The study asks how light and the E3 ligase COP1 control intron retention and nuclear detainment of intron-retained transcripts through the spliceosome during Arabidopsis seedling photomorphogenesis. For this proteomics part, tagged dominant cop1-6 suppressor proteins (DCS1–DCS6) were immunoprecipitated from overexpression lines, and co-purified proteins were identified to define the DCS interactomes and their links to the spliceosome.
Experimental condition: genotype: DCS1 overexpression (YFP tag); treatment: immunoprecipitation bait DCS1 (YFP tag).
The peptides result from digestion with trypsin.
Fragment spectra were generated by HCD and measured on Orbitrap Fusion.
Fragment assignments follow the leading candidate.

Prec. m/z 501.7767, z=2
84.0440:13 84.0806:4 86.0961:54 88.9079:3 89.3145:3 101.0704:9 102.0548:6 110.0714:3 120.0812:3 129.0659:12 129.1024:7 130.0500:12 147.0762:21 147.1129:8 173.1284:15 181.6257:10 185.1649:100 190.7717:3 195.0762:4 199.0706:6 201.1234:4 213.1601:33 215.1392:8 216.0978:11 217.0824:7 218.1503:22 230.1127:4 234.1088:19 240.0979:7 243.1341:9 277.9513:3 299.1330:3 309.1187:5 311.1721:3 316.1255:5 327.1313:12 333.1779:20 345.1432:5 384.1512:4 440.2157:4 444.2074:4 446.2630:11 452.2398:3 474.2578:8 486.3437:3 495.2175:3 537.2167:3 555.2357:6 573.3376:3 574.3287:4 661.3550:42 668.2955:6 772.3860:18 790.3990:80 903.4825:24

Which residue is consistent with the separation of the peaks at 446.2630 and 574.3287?
The residue mass of glutamine (Q) is 128.0586, which matches the gap of 128.0657.

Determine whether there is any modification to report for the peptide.
No reportable modification.

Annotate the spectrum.
y1 +K: 147.1129
y2 +A: 218.1503
y3 +D: 333.1779
y4 +I: 446.2630
y5 +Q: 574.3287
y6 +S: 661.3550
y7 +E: 790.3990
y8 +L: 903.4825
y8++: 452.2398
b2 +VL: 213.1601
y1-H2O: 129.1024
y2-NH3: 201.1234
y7-H2O: 772.3860
a2: 185.1649
ES-H2O internal: 199.0706
LE-CO internal: 215.1392
SQ internal: 216.0978
ES internal: 217.0824
LE internal: 243.1341
ESQ-H2O internal: 327.1313
ESQ internal: 345.1432
SQID internal: 444.2074
imm(E-H2O): 84.0440
imm(K-NH3): 84.0806
imm(L/I): 86.0961
imm(Q): 101.0704
imm(E): 102.0548

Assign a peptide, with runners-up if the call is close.
VLESQIDAK 99%